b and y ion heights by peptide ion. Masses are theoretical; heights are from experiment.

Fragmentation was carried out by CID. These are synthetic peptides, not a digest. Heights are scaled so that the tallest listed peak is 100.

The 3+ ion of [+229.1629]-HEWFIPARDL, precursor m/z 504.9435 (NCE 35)
286.16 26 y_5++
341.68 14 b_3++
342.71 7 y_6++
367.23 2 b_1
415.21 74 b_4++
471.76 41 b_5++
474.27 4 y_4
496.27 4 b_2
571.32 100 y_5
682.35 6 b_3
684.40 9 y_6
691.36 2 b_9++
829.42 20 b_4
831.47 7 y_7
942.50 8 b_5

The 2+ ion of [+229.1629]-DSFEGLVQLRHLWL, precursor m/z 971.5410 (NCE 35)
345.20 19 b_1
432.23 4 b_2
483.29 1 y_7++
568.32 4 y_4
579.30 6 b_3
589.36 6 y_9++
617.87 2 y_10++
682.40 3 y_11++
687.88 15 b_10++
708.34 19 b_4
724.43 13 y_5
755.93 3 y_12++
756.41 27 b_11++
765.36 14 b_5
799.45 30 y_13++
812.95 55 b_12++
837.51 14 y_6
878.45 28 b_6
905.99 100 b_13++
977.51 8 b_7
1064.64 11 y_8
1105.57 12 b_8
1177.72 4 y_9
1218.66 6 b_9
1234.74 22 y_10
1363.78 6 y_11
1374.76 5 b_10
1510.85 4 y_12
1511.82 3 b_11
1597.88 19 y_13
1624.90 1 b_12

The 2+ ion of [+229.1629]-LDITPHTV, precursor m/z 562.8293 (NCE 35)
219.13 1 y_2
343.25 1 b_1
356.19 1 y_3
453.25 31 y_4
458.28 10 b_2
504.29 54 b_7++
554.29 100 y_5
571.37 2 b_3
667.38 4 y_6
672.41 23 b_4
769.47 1 b_5
906.52 4 b_6

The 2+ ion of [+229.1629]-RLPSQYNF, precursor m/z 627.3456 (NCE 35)
280.13 4 y_2
342.22 3 b_4++
386.27 13 b_1
406.25 12 b_5++
443.19 4 y_3
487.78 22 b_6++
499.36 9 b_2
544.81 100 b_7++
571.25 1 y_4
596.41 26 b_3
683.44 3 b_4
755.34 7 y_6
811.50 12 b_5
868.42 4 y_7
974.56 10 b_6
1088.60 4 b_7

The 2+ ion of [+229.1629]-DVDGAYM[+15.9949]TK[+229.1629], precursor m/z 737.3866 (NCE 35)
345.20 14 b_1
376.28 7 y_1
444.27 7 b_2
477.32 7 y_2
559.29 100 b_3
687.35 14 b_5
850.41 14 b_6
915.48 57 y_6
1030.51 7 y_7

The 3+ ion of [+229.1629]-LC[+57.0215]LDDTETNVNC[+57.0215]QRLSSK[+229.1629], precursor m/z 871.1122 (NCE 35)
343.25 11 b_1
376.28 8 y_1
463.31 8 y_2
474.30 3 y_6++
503.28 12 b_2
550.34 14 y_3
554.31 5 y_7++
611.33 9 y_8++
616.37 8 b_3
660.87 6 y_9++
663.42 15 y_4
717.89 6 y_10++
731.40 48 b_4
768.41 49 y_11++
819.52 4 y_5
832.93 14 y_12++
846.42 67 b_5
883.46 100 y_13++
940.97 76 y_14++
947.47 5 b_6
974.96 8 b_14++
998.48 17 y_15++
1031.50 3 b_15++
1055.03 17 y_16++
1076.51 15 b_7
1118.53 4 b_17++
1135.04 42 y_17++
1177.56 4 b_8
1221.66 9 y_8
1291.60 5 b_9
1320.73 1 y_9
1390.67 6 b_10
1504.72 2 b_11
1535.82 1 y_11
1664.86 1 y_12
1765.91 1 y_13
1792.80 1 b_13

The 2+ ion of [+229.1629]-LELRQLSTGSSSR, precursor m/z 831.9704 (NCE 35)
262.15 3 y_2
343.25 18 b_1
349.18 2 y_3
436.22 3 y_4
472.30 50 b_2
491.82 5 b_6++
493.24 8 y_5
535.33 2 b_7++
539.78 10 y_10++
585.38 15 b_3
594.28 10 y_6
596.33 100 y_11++
614.37 5 b_9++
657.88 7 b_10++
660.85 8 y_12++
681.32 27 y_7
701.40 23 b_11++
741.48 23 b_4
744.91 48 b_12++
794.40 38 y_8
869.54 10 b_5
922.46 37 y_9
982.62 8 b_6
1069.66 8 b_7
1078.56 3 y_10
1170.70 7 b_8
1191.64 30 y_11
1227.73 5 b_9
1314.76 3 b_10
1401.79 3 b_11
1488.82 28 b_12

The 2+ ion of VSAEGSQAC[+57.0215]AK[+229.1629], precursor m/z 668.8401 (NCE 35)
258.14 3 b_3
376.28 59 y_1
387.19 9 b_4
403.72 2 y_5++
444.21 4 b_5
447.31 55 y_2
475.75 15 y_7++
531.24 12 b_6
540.27 26 y_8++
575.79 51 y_9++
607.34 100 y_3
619.31 19 y_10++
659.30 45 b_7
678.38 81 y_4
730.34 20 b_8
806.44 31 y_5
890.37 10 b_9
893.47 21 y_6
950.49 38 y_7
961.40 15 b_10
1079.54 3 y_8
1150.57 1 y_9